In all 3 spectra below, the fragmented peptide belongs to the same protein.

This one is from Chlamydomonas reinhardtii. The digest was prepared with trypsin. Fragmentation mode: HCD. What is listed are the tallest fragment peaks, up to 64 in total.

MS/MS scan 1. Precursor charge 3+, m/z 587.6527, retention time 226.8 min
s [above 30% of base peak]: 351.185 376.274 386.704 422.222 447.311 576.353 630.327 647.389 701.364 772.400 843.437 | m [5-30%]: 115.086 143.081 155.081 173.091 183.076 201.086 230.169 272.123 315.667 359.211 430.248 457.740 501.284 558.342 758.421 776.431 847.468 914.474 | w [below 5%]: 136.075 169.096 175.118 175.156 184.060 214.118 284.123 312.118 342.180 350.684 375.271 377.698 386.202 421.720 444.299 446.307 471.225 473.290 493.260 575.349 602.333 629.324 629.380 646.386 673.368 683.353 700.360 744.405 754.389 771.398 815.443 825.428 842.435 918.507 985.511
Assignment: [+229.1629]-EAAEAAAAAEAEAK[+229.1629] (confidence 99%)
Interpreted peaks: 115.086 is internal-AA-CO, 143.081 is internal-AA, 173.091 is internal-AE-CO, 183.076 is internal-AE-H2O, 201.086 is internal-AE, 214.118 is internal-AAA, 230.169 is tag ion, 272.123 is internal-AAE, 359.211 is b1, 376.274 is y1, 430.248 is b2, 447.311 is y2, 473.290 is a3, 501.284 is b3, 558.342 is y3-H2O, 576.353 is y3, 602.333 is a4, 629.380 is y4-H2O, 630.327 is b4, 647.389 is y4, 673.368 is a5, 683.353 is b5-H2O, 701.364 is b5, 744.405 is a6, 754.389 is b6-H2O, 758.421 is y5-H2O, 772.400 is b6, 776.431 is y5, 815.443 is a7, 825.428 is b7-H2O, 843.437 is b7, 847.468 is y6, 914.474 is b8, 918.507 is y7, 985.511 is b9

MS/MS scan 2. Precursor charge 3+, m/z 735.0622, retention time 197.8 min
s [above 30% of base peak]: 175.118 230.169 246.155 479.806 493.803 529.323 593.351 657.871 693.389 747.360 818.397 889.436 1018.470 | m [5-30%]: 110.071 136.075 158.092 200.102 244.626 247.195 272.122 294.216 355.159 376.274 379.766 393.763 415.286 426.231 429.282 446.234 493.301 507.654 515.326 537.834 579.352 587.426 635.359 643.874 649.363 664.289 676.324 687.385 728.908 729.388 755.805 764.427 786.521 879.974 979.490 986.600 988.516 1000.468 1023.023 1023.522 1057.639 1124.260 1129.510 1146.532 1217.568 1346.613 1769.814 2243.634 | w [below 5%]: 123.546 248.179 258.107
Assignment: [+229.1629]-K[+229.1629]AQAEAQEAAATEAEAR (confidence 99%)
Interpreted peaks: 158.092 is y1-NH3, 175.118 is y1, 200.102 is internal-AQ, 230.169 is tag ion, 246.155 is y2, 258.107 is internal-QE, 272.122 is internal-AEA, 294.216 is b1++, 393.763 is b3++, 429.282 is b4++, 446.234 is y4, 493.803 is b5++, 529.323 is b6++, 587.426 is b1, 593.351 is b7++, 649.363 is b8-NH3++, 657.871 is b8++, 676.324 is y6, 693.389 is b9++, 728.908 is b10++, 729.388 is parent-NH3+++, 747.360 is y7, 764.427 is b11++, 786.521 is b3, 818.397 is y8, 889.436 is y9, 986.600 is b5, 1000.468 is y10-H2O, 1018.470 is y10, 1057.639 is b6, 1129.510 is y11-NH3, 1146.532 is y11, 1217.568 is y12, 1346.613 is y13

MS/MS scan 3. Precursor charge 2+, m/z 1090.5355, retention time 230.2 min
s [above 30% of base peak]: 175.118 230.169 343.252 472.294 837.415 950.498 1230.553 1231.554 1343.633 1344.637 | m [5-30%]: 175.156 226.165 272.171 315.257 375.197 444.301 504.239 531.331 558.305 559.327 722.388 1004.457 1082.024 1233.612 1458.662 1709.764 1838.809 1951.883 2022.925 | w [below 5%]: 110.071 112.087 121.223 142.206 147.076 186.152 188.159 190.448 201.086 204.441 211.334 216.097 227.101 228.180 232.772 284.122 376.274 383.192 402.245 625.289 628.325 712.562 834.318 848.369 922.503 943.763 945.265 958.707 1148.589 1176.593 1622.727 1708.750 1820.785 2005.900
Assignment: [+229.1629]-LESYDLPEGVSQEEAER (confidence 99%)
Interpreted peaks: 112.087 is imm. R-NH3, 175.118 is y1, 201.086 is internal-EA, 216.097 is internal-SQ, 227.101 is internal-PE, 230.169 is tag ion, 284.122 is internal-PEG, 315.257 is a1, 343.252 is b1, 375.197 is y3, 383.192 is internal-PEGV, 444.301 is a2, 472.294 is b2, 504.239 is y4, 531.331 is a3, 559.327 is b3, 722.388 is b4, 837.415 is b5, 848.369 is y7, 922.503 is a6, 950.498 is b6, 1004.457 is y9, 1176.593 is b8, 1230.553 is y11, 1231.554 is y11 isotope, 1233.612 is b9, 1343.633 is y12, 1344.637 is y12 isotope, 1458.662 is y13, 1708.750 is y15, 1820.785 is y16-NH3

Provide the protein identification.
Protein kinase domain-containing protein (CHLRE_03g164250v5, A0A2K3DWM0).